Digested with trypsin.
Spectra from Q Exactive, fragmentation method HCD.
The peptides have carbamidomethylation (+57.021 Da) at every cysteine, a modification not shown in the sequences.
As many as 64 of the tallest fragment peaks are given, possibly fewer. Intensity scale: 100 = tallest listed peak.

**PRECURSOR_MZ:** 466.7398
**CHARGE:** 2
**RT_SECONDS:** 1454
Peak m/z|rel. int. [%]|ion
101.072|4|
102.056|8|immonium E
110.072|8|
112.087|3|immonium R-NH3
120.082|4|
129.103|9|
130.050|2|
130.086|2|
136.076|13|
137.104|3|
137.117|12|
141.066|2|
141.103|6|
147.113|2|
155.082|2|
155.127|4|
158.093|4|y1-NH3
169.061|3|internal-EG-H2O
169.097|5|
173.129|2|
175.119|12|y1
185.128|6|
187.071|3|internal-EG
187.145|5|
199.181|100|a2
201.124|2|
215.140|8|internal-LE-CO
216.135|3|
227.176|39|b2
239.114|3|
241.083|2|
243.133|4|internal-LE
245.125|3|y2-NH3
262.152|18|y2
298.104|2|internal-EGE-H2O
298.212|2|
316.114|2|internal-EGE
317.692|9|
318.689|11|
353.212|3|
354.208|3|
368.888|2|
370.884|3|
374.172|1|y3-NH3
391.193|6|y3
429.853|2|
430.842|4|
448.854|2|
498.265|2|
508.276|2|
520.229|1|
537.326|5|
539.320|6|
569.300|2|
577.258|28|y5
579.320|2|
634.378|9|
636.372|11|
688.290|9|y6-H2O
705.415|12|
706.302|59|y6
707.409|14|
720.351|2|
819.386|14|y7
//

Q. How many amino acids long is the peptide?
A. The peptide is 8 residues long.

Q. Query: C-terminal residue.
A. Arginine, R.

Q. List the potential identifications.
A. LLEGEESR (0.99)

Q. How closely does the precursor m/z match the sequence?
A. By calculation the m/z is 466.7378, which means an error of +4.3 ppm.

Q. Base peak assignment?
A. m/z 199.181 is due to a2, that is, the first 2 residues (LL), charge 1+, minus CO.